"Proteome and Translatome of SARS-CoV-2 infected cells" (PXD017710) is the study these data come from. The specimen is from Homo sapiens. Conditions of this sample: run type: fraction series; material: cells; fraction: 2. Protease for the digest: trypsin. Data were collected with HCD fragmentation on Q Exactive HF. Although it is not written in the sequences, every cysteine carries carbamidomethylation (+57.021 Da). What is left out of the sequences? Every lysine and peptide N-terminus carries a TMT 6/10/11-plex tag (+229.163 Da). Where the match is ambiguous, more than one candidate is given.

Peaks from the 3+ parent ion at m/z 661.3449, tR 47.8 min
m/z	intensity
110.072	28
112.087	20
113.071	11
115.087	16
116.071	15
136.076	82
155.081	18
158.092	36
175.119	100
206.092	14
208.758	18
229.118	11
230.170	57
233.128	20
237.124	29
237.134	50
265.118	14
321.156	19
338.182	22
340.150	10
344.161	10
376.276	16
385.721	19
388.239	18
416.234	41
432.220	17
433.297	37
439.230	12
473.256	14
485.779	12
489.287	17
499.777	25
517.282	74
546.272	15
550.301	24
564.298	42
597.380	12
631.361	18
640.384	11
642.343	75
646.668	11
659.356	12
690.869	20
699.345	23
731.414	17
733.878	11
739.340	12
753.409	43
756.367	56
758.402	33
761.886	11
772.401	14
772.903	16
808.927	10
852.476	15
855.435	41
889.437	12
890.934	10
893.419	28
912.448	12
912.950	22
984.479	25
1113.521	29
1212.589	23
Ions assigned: y1 175.119, y2 338.182, y3 439.230, y5 699.345, y6 756.367, y7 855.435, y8 984.479, y9 1113.521, y10 1212.589, b2 416.234, b3 517.282, b5^2 385.721, b7^2 499.777, b8^2 564.298, b10^2 642.343, b11^2 690.869, b12^2 772.401, y1-NH3 158.092, y2-NH3 321.156, y6-NH3 739.340, b5-NH3 753.409, b6-NH3 852.476, a2 388.239, a3 489.287, GP internal 155.081, VE internal 229.118, YT-CO internal 237.124, YT internal 265.118, imm. R-NH3 112.087, imm. Y 136.076, tag ion 230.170, b12^2 13C 772.903
Likeliest peptide: GETPRVEEVGPYTYR
How sure: 0.99
Modifications: only the fixed ones | Precursor error: +1.0 ppm | Bond coverage: 12 of 14 | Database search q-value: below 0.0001 | Protein's organism: Homo sapiens | Residues whose order the peaks leave open: G1-E2, P4-R5